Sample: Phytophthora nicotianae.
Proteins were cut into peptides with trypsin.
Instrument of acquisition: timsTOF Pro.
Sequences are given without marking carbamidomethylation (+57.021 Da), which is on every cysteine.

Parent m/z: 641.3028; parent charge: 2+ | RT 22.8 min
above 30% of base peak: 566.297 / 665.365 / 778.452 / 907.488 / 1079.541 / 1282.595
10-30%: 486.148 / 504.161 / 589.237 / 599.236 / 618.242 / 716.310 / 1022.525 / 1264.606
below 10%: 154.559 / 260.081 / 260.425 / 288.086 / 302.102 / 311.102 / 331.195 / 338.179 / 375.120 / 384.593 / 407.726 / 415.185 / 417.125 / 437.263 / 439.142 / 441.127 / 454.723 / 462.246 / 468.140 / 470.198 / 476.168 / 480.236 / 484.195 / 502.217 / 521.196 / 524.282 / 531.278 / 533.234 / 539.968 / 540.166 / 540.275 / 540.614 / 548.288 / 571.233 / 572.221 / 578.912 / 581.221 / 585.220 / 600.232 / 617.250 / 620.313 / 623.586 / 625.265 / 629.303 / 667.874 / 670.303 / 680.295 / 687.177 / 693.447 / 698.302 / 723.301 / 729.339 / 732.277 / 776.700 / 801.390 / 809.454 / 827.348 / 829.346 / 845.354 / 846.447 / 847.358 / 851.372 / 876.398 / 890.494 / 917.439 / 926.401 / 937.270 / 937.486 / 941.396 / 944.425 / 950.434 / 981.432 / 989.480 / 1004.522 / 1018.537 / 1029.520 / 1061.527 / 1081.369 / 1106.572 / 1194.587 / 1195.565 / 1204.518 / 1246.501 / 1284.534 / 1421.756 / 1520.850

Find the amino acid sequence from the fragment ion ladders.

The precursor m/z of 641.3028 at charge 2+ translates to a neutral mass of 1280.591 Da.

Start at 19.018 (water plus a proton) and follow the y series from the C-terminus:
y2 338.179: +319.161 = a gap that may be R + Y (this step gives no order)
y4 566.297: +228.118 = a gap that may be D + L/I, or E + V (this step gives no order)
y5 665.365: +99.068 = V
y6 778.452: +113.087 = L/I
y7 907.488: +129.036 = E
y8 1022.525: +115.037 = D
y9 1079.541: +57.016 = G
y10 1194.587: +115.046 = D
From the end of the y ladder to the whole peptide (MH+): 87.01 = S

b ions in order from the N-terminus, measured from a proton (1.007):
b ion 375.120: +374.113 = an unread stretch
b ion 504.161: +129.041 = E
b ion 617.250: +113.089 = L/I
b ion 716.310: +99.060 = V
b ion 845.354: +129.044 = E
b ion 944.425: +99.071 = V
Delta mass, final b ion to full peptide (MH+ minus water): 319.16 = a gap that may be R + Y (this step gives no order)

Partial sequence: SDGDELVEV<319.161>. L = Leu or Ile.

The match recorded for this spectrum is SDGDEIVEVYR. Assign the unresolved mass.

Gap 319.161 -> YR (319.164)
Its calculated mass is 1280.588 Da, and the precursor gives 1280.591.

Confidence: near certain
Peak identities:
* 338.179 = y2
* 566.297 = y4
* 665.365 = y5
* 778.452 = y6
* 907.488 = y7
* 1022.525 = y8
* 1079.541 = y9
* 540.275 = y9++
* 1194.587 = y10
* 375.120 = b4
* 504.161 = b5
* 617.250 = b6
* 716.310 = b7
* 845.354 = b8
* 944.425 = b9
* 548.288 = y4-H2O
* 1004.522 = y8-H2O
* 1061.527 = y9-H2O
* 531.278 = y9-H2O++
* 486.148 = b5-H2O
* 599.236 = b6-H2O
* 698.302 = b7-H2O
* 827.348 = b8-H2O
* 926.401 = b9-H2O
* 476.168 = a5
* 288.086 = internal DGD
* 302.102 = internal GDE
* 415.185 = internal GDEI
* 417.125 = internal DGDE